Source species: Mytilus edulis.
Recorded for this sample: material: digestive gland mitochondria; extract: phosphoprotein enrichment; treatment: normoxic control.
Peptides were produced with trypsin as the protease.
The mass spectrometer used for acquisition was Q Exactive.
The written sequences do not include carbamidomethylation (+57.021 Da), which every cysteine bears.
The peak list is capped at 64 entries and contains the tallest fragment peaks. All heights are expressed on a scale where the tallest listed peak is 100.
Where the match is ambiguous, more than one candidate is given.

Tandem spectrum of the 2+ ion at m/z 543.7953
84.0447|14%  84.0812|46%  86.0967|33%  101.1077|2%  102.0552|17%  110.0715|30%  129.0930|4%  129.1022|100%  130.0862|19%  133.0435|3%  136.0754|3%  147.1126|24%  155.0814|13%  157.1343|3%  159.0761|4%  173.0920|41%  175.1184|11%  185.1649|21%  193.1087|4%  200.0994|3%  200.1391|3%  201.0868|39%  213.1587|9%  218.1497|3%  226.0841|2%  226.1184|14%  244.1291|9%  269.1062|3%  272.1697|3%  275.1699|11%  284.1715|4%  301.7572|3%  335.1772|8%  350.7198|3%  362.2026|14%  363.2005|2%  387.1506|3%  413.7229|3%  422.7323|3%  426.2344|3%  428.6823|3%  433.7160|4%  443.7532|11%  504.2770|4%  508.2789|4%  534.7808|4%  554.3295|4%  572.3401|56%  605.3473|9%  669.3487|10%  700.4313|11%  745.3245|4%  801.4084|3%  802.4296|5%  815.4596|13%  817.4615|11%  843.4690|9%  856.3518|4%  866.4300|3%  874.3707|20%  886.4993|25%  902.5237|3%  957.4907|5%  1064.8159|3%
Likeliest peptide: AEADKPLSGAK 99%
Modified residues: none
Monoisotopic mass: 1085.5717 Da
Mass error: +4.0 ppm
Matched intensity: 66%
Bonds covered: 9 of 10
Protein match: Adenosylhomocysteinase (MEDL_33591, A0A8S3SIQ8)
Residues: 60-70
Organism: Mytilus edulis
Measured neutral mass: 1085.576 Da
Order not shown by the fragments: P6-L7
Labelled peaks: 84.0447 immonium E-H2O, 84.0812 immonium K-NH3, 86.0967 immonium L/I, 101.1077 immonium K, 102.0552 immonium E, 129.1022 y1-H2O, 130.0862 y1-NH3, 147.1126 y1, 173.0920 a2, 200.1391 y2-H2O, 201.0868 b2, 218.1497 y2, 244.1291 a3, 275.1699 y3, 350.7198 y7 2+, 362.2026 y4, 387.1506 b4, 426.2344 int. PLSGA, 443.7532 y9 2+, 508.2789 y10 2+, 554.3295 y6-H2O, 572.3401 y6, 700.4313 y7, 815.4596 y8, 886.4993 y9